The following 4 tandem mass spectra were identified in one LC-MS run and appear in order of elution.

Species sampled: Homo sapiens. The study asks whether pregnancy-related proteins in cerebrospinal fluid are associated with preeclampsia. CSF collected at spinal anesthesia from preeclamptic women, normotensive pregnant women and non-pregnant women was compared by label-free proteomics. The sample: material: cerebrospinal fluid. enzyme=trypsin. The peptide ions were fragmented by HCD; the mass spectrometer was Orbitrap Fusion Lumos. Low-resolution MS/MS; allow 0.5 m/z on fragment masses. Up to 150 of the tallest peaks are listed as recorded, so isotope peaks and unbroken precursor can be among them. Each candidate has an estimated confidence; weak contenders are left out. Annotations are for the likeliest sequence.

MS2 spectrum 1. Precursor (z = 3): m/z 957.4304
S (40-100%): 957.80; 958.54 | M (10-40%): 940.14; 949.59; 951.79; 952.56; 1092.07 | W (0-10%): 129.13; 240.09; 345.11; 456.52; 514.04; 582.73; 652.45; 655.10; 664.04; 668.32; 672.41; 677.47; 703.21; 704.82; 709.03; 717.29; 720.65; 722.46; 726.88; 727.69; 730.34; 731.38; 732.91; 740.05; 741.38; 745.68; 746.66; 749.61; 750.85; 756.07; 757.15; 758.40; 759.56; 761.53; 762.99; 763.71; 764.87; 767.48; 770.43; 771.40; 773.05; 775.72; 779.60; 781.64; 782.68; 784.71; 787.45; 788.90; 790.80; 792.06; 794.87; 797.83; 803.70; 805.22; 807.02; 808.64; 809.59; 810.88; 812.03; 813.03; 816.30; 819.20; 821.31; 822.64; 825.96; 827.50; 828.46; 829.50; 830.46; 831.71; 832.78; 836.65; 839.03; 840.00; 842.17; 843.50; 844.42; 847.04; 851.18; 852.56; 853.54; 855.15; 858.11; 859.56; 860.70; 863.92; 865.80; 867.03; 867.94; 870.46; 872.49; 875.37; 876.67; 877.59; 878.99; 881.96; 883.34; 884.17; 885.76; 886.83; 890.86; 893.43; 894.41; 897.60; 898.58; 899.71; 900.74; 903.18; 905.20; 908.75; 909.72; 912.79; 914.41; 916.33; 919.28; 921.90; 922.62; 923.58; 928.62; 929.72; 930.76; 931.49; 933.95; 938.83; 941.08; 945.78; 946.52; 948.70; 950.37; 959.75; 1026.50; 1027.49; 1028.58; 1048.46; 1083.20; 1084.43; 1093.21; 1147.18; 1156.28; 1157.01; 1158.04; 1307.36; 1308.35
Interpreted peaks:
672.41	y6+
1026.50	y9+
840.00	y15++
1156.28	y21++
1307.36	y24++
732.91	b14++
908.75	y25-H2O+++ or y25-NH3+++
951.79	parent-H2O+++
Sequence: EKSSQESGEETGSQENHPQESKGQPR - probable
Elemental formula: C113H180N38O50; Monoisotopic mass: 2869.2710 Da

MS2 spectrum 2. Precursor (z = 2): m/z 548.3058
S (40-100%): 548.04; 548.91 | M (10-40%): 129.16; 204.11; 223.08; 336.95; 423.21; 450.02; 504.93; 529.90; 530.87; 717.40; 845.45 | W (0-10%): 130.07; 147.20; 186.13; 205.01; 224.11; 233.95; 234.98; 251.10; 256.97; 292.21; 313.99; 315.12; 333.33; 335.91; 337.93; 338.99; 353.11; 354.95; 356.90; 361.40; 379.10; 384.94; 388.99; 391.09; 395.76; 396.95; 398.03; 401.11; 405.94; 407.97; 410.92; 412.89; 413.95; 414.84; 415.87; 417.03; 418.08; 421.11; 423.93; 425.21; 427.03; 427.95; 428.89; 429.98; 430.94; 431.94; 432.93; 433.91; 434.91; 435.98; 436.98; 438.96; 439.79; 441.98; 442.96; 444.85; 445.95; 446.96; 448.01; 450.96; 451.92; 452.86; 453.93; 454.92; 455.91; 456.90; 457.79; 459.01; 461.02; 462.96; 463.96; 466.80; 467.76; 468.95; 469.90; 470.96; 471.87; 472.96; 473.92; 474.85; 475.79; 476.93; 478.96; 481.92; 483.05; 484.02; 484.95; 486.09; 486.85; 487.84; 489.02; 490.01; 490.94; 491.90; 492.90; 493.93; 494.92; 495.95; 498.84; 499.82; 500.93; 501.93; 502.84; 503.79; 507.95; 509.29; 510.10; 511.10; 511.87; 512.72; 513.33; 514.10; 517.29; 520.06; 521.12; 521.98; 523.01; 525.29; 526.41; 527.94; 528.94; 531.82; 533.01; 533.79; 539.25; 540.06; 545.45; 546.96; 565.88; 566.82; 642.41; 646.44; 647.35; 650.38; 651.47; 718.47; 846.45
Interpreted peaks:
147.20	y1+
204.11	y2+
646.44	y6+
717.40	y7+
845.45	y8+
423.21	y8++
504.93	y9++
251.10	b2+
379.10	b3+
450.02	b4+
650.38	b6+
129.16	y1-H2O+
223.08	a2+
539.25	parent-H2O++
647.35	y6+ isotope
718.47	y7+ isotope
846.45	y8+ isotope
Sequence: SYKATVIEGK - secure
Elemental formula: C49H82N12O16; Monoisotopic mass: 1094.5972 Da

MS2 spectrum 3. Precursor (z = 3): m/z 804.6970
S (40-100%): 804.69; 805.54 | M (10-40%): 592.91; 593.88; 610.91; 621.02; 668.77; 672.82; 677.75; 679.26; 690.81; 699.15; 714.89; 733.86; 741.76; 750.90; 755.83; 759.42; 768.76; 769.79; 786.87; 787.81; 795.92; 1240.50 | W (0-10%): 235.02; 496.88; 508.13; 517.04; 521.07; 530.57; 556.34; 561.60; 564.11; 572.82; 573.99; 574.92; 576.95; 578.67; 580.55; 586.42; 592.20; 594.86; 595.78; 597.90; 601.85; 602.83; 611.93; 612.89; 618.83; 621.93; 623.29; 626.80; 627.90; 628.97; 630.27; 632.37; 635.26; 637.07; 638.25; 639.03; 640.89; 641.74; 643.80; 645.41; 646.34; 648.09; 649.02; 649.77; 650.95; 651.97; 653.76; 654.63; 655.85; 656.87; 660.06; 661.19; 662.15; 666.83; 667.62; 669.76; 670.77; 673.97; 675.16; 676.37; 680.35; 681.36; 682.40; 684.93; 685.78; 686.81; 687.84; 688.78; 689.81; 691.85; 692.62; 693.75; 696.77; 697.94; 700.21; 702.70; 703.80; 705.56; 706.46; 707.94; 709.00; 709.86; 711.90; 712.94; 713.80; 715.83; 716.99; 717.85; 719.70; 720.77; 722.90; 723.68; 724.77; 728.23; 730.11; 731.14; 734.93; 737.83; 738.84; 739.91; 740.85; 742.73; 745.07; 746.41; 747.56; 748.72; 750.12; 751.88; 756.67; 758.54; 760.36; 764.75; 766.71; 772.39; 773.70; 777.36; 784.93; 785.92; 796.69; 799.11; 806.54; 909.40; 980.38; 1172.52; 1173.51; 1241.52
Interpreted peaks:
592.20	y4+
679.26	y5+
909.40	y7+
980.38	y8+
1240.50	y10+
621.02	y10++
677.75	y11++
703.80	y17+++
1172.52	b10+
635.26	b11++
716.99	b12++
1241.52	y10+ isotope
Sequence: MATHQKDC[Carbamidomethyl]SLPYATESKEC[Carbamidomethyl]R - probable
Elemental formula: C98H158N30O35S3; Monoisotopic mass: 2411.0668 Da

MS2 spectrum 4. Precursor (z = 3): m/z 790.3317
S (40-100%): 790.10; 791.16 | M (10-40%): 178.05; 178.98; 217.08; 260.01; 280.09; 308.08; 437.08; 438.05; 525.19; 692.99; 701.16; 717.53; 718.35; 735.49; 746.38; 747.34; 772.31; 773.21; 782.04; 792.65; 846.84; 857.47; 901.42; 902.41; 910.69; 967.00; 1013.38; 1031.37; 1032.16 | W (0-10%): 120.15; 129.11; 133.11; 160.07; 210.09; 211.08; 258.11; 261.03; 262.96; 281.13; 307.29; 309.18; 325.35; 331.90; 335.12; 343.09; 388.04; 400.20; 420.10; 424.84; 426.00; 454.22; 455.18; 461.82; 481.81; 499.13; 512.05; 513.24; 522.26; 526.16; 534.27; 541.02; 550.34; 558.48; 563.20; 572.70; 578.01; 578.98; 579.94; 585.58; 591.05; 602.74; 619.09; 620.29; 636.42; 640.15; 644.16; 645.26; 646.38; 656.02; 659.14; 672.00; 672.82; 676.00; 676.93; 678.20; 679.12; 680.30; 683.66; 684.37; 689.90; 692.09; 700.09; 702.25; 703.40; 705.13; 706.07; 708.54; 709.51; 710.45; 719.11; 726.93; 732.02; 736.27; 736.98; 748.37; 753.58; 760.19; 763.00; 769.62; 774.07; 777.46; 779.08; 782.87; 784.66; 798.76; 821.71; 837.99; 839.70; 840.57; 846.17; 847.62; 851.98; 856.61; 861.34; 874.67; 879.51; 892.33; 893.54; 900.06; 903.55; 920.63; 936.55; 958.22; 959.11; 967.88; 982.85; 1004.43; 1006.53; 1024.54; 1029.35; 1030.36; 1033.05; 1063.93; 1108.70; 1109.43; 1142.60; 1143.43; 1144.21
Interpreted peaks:
420.10	y3+
534.27	y4+
717.53	y11++
746.38	y12++
782.04	y13++
846.84	y14++
910.69	y15++
967.00	y16++
1031.37	y17++
308.08	b2+
437.08	b3+
678.20	b5+
280.09	a2+
120.15	immonium F
438.05	b3+ isotope
Sequence: C[Carbamidomethyl]FELQEAGPPDC[Carbamidomethyl]RC[Carbamidomethyl]DNLC[Carbamidomethyl]K - secure
Elemental formula: C95H149N29O34S4; Monoisotopic mass: 2367.9705 Da